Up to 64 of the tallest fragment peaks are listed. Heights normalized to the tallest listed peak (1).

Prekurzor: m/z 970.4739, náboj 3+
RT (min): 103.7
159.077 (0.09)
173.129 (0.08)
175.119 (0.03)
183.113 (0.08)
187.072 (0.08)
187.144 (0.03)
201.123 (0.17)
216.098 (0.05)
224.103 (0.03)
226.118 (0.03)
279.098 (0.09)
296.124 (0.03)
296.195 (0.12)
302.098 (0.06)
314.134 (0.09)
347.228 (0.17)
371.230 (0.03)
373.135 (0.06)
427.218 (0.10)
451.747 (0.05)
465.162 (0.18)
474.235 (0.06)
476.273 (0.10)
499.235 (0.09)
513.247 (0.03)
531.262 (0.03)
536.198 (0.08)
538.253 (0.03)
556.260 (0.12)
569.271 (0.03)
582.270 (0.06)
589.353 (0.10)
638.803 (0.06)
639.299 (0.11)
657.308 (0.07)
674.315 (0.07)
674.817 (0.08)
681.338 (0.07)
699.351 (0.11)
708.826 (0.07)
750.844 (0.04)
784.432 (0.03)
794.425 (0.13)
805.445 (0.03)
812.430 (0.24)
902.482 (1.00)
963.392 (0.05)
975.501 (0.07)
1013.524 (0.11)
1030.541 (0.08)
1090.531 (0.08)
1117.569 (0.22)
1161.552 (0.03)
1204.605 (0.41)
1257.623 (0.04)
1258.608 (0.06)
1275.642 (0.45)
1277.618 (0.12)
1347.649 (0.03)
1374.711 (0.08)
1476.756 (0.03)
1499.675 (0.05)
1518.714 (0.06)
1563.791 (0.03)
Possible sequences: {"VTIGCGPAIYDADASTVASSQPSELETVK": "99%"}
Modifications: none | Formula: C124H201N31O47S | Theoretical neutral mass: 2908.4012 Da | Mass error: -0.5 ppm | Intensity explained: 82% | Bond coverage: 20 of 28 | Taxon: Ruegeria pomeroyi | Measured neutral mass: 2908.400 Da | Order not fixed by the main ion series: V1-T2, I3-G4, P7-A8, D13-A14, S15-T16, S23-E24, T27-K29
Ions assigned:
- y3, 347.23
- y4, 476.27
- y5, 589.35
- y7, 805.45
- y8, 902.48
- y8++, 451.75
- y9, 1030.54
- y10, 1117.57
- y11, 1204.61
- y12, 1275.64
- y13, 1374.71
- b2, 201.12
- b4, 371.23
- b5, 474.24
- b6, 531.26
- b8, 699.35
- b9, 812.43
- b10, 975.50
- b11, 1090.53
- b12, 1161.55
- b14, 1347.65
- y9-NH3, 1013.52
- y12-H2O, 1257.62
- y12-NH3, 1258.61
- b2-H2O, 183.11
- b3-H2O, 296.20
- b6-H2O, 513.25
- b8-H2O, 681.34
- b9-H2O, 794.43
- a2, 173.13
- AS internal, 159.08
- DA internal, 187.07
- SQ internal, 216.10
- QP internal, 226.12
- YD internal, 279.10
- PSE-H2O internal, 296.12
- DAD internal, 302.10
- PSE internal, 314.13
- DADA internal, 373.14
- PSEL internal, 427.22
- YDAD internal, 465.16
- PSELE internal, 556.26
- PSELET internal, 657.31

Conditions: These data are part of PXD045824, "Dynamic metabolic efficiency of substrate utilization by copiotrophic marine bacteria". Organisms in this study: Alteromonas macleodii and Ruegeria pomeroyi DSS-3. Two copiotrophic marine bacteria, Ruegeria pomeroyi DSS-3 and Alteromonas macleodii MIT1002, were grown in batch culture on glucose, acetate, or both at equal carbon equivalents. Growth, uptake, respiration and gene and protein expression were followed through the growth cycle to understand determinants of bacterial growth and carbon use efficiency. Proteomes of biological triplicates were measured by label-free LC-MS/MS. Conditions of this sample: strain: DSS-3; material: cells; medium: acetate. The enzyme used for digestion was trypsin. Measured on Orbitrap Fusion.